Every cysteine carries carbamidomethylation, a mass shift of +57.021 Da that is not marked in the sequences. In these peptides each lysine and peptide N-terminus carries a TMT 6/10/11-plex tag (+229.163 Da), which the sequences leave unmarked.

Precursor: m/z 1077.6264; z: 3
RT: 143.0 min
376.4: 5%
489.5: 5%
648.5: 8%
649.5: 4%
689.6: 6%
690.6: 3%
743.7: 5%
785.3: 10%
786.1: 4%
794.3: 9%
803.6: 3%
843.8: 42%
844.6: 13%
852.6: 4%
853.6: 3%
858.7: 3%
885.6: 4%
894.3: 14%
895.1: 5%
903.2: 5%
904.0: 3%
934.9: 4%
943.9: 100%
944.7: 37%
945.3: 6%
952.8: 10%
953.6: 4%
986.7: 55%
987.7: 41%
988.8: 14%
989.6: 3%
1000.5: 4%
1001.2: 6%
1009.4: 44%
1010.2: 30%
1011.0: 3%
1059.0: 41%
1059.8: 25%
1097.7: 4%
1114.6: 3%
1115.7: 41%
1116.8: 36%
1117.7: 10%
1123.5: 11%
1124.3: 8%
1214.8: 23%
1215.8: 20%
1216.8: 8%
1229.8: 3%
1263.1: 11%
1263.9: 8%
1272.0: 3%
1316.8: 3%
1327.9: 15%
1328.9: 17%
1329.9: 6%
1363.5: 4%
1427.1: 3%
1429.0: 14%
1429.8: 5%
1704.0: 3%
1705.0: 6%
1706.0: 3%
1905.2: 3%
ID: AVTFPLGNAQSSTTVTVLVEPTVSLIK (prob. 0.90)
PTMs: only the fixed ones
Calculated monoisotopic mass: 3229.8579 Da
Mass error: -0.2 ppm
Cleavages seen: 11 of 26
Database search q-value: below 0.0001
Precursor neutral mass: 3229.857 Da
Residues the ladder does not order: A1-F4, P5-L6, G7-V15, P21-V23, S24-L25
Fragment matches:
m/z 943.9: b17-H2O^2+
m/z 986.7: y7
m/z 1009.4: b18^2+
m/z 843.8: b15-H2O^2+
m/z 1059.0: b19^2+
m/z 1115.7: y8
m/z 987.7: y7 isotope
m/z 1116.8: y8 isotope
m/z 1214.8: y9
m/z 1215.8: y9 isotope
m/z 1327.9: y10
m/z 894.3: b16-H2O^2+
m/z 1123.5: b20^2+
m/z 952.8: b17^2+
m/z 794.3: b14-H2O^2+
m/z 648.5: b4
m/z 689.6: y4
m/z 903.2: b16^2+
m/z 489.5: y2
m/z 376.4: y1
m/z 743.7: b13-H2O^2+
m/z 852.6: b15^2+
m/z 1097.7: y8-H2O
m/z 649.5: b4 isotope
m/z 690.6: y4 isotope
m/z 1427.1: y11
m/z 858.7: b6
m/z 1272.0: b23^2+
m/z 1704.0: b15

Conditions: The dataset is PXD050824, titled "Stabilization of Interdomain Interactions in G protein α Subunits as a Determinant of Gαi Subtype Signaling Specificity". The sample was sourced from Homo sapiens. Digestion was done with trypsin. Instrument = Orbitrap Fusion; fragmentation = CID. Expect fragment mass errors of up to 0.5 m/z.